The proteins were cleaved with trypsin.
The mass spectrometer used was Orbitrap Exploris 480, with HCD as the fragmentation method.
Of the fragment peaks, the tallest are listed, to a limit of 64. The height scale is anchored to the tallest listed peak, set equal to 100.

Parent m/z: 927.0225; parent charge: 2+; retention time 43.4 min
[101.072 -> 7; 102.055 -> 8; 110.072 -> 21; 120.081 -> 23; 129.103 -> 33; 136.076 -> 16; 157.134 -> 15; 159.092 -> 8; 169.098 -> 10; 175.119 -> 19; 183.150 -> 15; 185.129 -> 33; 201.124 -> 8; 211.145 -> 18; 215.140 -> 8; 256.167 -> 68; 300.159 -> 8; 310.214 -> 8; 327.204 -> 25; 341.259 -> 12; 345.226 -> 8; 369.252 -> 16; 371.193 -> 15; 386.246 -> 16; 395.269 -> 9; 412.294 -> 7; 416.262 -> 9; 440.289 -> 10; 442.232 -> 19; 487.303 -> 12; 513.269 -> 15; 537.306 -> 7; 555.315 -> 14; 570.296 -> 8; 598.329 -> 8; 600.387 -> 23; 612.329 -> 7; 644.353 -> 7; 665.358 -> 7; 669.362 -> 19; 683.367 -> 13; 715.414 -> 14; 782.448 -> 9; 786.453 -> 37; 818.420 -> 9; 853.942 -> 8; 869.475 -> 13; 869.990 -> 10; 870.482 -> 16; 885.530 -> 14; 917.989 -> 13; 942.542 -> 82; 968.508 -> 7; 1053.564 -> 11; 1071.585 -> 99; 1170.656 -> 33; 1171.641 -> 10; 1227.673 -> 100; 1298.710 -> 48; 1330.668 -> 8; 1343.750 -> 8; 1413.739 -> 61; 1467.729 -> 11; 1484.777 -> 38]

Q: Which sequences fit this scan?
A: LAALADAGVEGVADIAAAVR [probable]

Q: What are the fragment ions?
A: 175.119 is y1; 345.226 is y3; 416.262 is y4; 487.303 is y5; 600.387 is y6; 715.414 is y7; 786.453 is y8; 885.530 is y9; 942.542 is y10; 1071.585 is y11; 1170.656 is y12; 1227.673 is y13; 1298.710 is y14; 1413.739 is y15; 1484.777 is y16; 870.482 is y19^2; 185.129 is b2; 256.167 is b3; 369.252 is b4; 440.289 is b5; 555.315 is b6; 683.367 is b8; 782.448 is b9; 968.508 is b11; 1053.564 is y11-H2O; 537.306 is b6-H2O; 665.358 is b8-H2O; 157.134 is a2; 341.259 is a4; 412.294 is a5; 300.159 is int. LAD; 327.204 is int. AALA; 371.193 is int. ALAD; 102.055 is immonium E

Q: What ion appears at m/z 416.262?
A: The annotation at m/z 416.262 is y4, which stands for the last 4 residues (AAVR), charge 1+.

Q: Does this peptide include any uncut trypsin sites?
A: The peptide contains none.